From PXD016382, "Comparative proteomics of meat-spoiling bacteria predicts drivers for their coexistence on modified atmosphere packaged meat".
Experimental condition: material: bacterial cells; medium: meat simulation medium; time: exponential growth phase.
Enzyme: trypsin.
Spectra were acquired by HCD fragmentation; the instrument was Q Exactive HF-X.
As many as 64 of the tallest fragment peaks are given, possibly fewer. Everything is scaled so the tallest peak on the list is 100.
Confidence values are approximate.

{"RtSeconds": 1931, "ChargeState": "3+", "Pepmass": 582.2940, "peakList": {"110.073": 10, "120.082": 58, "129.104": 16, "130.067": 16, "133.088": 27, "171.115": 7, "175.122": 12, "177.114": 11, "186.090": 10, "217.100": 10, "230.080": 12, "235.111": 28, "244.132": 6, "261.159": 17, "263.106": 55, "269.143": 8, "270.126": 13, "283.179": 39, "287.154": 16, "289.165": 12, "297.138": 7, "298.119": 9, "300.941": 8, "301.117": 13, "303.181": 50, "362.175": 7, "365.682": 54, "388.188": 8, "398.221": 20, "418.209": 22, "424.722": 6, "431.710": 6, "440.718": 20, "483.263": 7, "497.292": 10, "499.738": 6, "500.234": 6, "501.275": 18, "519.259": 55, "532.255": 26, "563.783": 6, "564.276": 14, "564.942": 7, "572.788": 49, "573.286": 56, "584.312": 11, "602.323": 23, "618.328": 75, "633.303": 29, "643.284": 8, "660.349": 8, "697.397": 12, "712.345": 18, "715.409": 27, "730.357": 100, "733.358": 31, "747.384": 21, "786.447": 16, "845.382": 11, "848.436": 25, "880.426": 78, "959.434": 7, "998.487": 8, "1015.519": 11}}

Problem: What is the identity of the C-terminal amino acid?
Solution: Arginine, written R.

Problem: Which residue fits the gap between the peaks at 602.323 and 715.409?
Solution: Subtraction gives 113.086, which matches the residue mass of leucine or isoleucine (L/I) (113.084).

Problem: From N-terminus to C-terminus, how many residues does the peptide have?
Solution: Length: 16 residues.

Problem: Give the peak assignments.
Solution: 175.122 -> y1 +R; 289.165 -> y2 +N; 418.209 -> y3 +E; 532.255 -> y4 +N; 633.303 -> y5 +T; 730.357 -> y6 +P; 365.682 -> y6^2; 845.382 -> y7 +D; 959.434 -> y8 +N; 388.188 -> b4; 501.275 -> b5 +I; 602.323 -> b6 +T; 715.409 -> b7 +I; 786.447 -> b8 +A; 1015.519 -> b10 +ND; 712.345 -> y6-H2O; 483.263 -> b5-H2O; 584.312 -> b6-H2O; 697.397 -> b7-H2O; 998.487 -> b10-NH3; 301.117 -> internal-AND

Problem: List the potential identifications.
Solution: SGDKITIANDPTNENR
P(correct): 99%
Likely co-fragmented peptide: QWTSYVHNK (2+, m/z 581.79): 261.159 -> y2; 398.221 -> y3; 497.292 -> y4; 747.384 -> y6; 848.436 -> y7